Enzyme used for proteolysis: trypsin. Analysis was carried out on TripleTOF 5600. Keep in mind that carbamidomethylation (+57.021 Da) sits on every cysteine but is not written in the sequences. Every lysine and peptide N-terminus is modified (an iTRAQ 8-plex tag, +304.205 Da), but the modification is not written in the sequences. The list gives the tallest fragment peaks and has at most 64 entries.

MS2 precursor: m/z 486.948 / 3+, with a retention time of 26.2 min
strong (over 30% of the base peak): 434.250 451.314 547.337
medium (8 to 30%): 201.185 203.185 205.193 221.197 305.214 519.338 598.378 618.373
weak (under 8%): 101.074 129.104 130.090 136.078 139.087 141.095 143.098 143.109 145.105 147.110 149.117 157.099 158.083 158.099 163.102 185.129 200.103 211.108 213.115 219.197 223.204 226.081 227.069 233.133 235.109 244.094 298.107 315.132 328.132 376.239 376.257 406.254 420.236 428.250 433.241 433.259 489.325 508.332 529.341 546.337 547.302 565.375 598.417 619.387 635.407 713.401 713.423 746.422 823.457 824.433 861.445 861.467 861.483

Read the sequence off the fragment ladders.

Charge 3+ and m/z 486.948 put the neutral mass of the precursor at 1457.822 Da.

y series read C-terminus first; origin at water plus a proton (19.018):
y1 451.314: +432.296 = K(+304.21)
y2 598.378: +147.064 = F
y3 713.423: +115.045 = D
Delta mass, final y ion to intact peptide (MH+): 745.41 = an unassigned stretch

b-ion ladder, read starting at the N-terminus, from a single proton (1.007):
b1 434.250: +433.243 = E with the terminal +304.21
b2 547.337: +113.087 = L/I
b3 618.373: +71.036 = A
b4 746.422: +128.049 = Q
b5 861.467: +115.045 = D
Whole peptide (MH+, less water) minus the last b ion: 579.35 = a mass that would fit F + K(+304.21), or K(+304.21) + M(+15.99)

The peptide in the match is EIAQDFK, at 1457.834 Da by calculation. The steps do not tell L from I, so the letters chosen there are not shown by the ladders.

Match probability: 99%
Peak assignments: IA internal at 185.129, AQ internal at 200.103, a1 at 406.254, b1 at 434.250, y1 at 451.314, a2 at 519.338, b2 at 547.337, y2 at 598.378, b3 at 618.373, y3 at 713.423, b4 at 746.422, y4-H2O at 823.457, y4-NH3 at 824.433, b5 at 861.467